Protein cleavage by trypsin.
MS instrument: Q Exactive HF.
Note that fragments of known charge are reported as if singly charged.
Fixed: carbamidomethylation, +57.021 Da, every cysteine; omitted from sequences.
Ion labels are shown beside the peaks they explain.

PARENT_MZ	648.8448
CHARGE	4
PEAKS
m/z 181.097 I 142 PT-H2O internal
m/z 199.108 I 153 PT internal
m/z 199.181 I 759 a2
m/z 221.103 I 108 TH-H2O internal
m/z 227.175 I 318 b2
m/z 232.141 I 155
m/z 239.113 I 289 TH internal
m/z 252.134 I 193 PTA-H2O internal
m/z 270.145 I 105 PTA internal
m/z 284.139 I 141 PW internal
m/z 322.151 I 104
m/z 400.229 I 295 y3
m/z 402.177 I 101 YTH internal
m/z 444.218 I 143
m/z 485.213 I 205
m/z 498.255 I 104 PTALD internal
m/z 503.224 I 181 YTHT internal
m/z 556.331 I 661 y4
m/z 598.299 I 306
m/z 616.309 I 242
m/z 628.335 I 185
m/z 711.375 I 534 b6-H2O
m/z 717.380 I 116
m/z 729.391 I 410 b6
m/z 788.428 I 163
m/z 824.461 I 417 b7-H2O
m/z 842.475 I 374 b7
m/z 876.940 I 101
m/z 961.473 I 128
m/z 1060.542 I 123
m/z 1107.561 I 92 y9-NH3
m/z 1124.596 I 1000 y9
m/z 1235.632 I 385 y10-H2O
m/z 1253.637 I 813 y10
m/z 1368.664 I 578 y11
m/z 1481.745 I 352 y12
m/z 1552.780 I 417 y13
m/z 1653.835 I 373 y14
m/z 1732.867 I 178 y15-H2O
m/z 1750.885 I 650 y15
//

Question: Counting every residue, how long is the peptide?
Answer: A total of 22 residues.

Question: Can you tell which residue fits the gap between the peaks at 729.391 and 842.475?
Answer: Observed 113.084, residue mass 113.084, matched to leucine or isoleucine (L/I).

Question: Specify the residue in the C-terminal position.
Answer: Arginine, written R.

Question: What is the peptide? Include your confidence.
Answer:
  ILYTHTIPTALDEPWLGDRPQR, near certain